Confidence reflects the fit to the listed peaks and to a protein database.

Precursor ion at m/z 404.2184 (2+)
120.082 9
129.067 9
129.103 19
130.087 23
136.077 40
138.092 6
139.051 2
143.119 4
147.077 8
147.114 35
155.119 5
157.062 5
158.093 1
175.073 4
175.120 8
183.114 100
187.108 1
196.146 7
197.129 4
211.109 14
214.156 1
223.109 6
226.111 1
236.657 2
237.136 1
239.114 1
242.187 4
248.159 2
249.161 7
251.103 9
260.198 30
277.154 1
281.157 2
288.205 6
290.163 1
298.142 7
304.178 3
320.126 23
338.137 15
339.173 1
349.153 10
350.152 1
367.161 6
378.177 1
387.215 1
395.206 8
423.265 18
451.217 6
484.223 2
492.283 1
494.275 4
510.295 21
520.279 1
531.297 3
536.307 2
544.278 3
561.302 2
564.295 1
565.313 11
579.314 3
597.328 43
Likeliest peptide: [Glu->pyro-Glu]-EVSSYLK, 75%; else another sequence or form, 25%
Measured neutral mass: 806.422 Da
Marked peaks:
129.103: y1-H2O
130.087: y1-NH3
136.077: Imm-Y
147.077: internal-SS-CO
147.114: y1
157.062: internal-SS-H2O
175.073: internal-SS
183.114: a2
187.108: internal-VS
211.109: b2
223.109: internal-SY-CO
242.187: y2-H2O
249.161: internal-YL-CO
251.103: internal-SY
260.198: y2
277.154: internal-YL
290.163: y5-H2O 2+
298.142: b3
320.126: internal-SSY-H2O
338.137: internal-SSY
367.161: b4-H2O
423.265: y3
492.283: y4-H2O
510.295: y4
579.314: y5-H2O
597.328: y5

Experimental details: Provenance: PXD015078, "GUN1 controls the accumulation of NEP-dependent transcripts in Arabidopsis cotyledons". Sample from Arabidopsis thaliana. Sample details: strain: Col-0; genotype: wild type; material: seedlings (cotyledons); treatment: lincomycin; time: 6 days after sowing; extract: soluble protein fraction. The peptides result from digestion with trypsin. Spectra from Q Exactive.